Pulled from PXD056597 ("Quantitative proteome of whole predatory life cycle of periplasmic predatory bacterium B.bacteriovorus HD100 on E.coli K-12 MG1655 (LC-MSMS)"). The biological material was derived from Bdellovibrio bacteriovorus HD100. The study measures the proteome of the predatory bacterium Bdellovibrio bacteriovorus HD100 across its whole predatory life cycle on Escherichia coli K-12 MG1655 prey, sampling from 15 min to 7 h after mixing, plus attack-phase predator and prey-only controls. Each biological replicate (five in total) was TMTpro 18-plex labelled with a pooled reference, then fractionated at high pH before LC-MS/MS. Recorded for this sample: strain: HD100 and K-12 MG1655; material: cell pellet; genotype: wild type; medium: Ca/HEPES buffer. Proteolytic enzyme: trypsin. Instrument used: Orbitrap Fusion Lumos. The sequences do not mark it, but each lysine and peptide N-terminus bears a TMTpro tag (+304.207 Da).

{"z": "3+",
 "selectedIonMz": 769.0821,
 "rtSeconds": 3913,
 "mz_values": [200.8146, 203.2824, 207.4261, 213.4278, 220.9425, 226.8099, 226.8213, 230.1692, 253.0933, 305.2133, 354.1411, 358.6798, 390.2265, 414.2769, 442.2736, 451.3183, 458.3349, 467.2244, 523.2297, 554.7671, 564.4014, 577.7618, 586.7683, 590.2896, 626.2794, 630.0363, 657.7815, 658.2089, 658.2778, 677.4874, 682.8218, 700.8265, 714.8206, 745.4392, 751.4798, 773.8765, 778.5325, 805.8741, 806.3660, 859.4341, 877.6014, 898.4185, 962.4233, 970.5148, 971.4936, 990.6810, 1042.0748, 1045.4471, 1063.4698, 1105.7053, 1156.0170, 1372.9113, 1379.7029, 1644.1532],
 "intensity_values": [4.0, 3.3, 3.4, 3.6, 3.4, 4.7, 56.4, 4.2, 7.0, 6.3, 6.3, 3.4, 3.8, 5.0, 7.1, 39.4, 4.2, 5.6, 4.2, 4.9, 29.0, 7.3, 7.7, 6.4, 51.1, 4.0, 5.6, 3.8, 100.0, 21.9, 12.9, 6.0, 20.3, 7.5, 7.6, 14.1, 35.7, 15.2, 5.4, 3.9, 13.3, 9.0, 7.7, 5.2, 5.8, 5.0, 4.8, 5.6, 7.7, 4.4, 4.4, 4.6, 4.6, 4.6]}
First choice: HM(ox)EEDTHDLVTLIK, probability 99%
Molecular formula: C88[13C]14H167N21[15N]4O32S
Matched intensity: 56%
Backbone bonds with an ion: 10 of 13
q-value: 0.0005
Protein's organism: Bdellovibrio bacteriovorus
Neutral mass: 2304.224 Da
Stretches of unproven order: M2-D5
Fragment ions:
m/z 253.0933: internal-HD
m/z 305.2133: whole tag
m/z 354.1411: internal-DTH
m/z 414.2769: a1
m/z 442.2736: b1
m/z 451.3183: y1
m/z 467.2244: internal-THDL
m/z 523.2297: b6-18^2
m/z 564.4014: y2
m/z 658.2778: b8^2
m/z 677.4874: y3
m/z 714.8206: b9^2
m/z 778.5325: y4
m/z 805.8741: b11-18^2
m/z 877.6014: y5
m/z 898.4185: b5-64
m/z 962.4233: b5
m/z 990.6810: y6
m/z 1045.4471: b6-18
m/z 1063.4698: b6
m/z 1105.7053: y7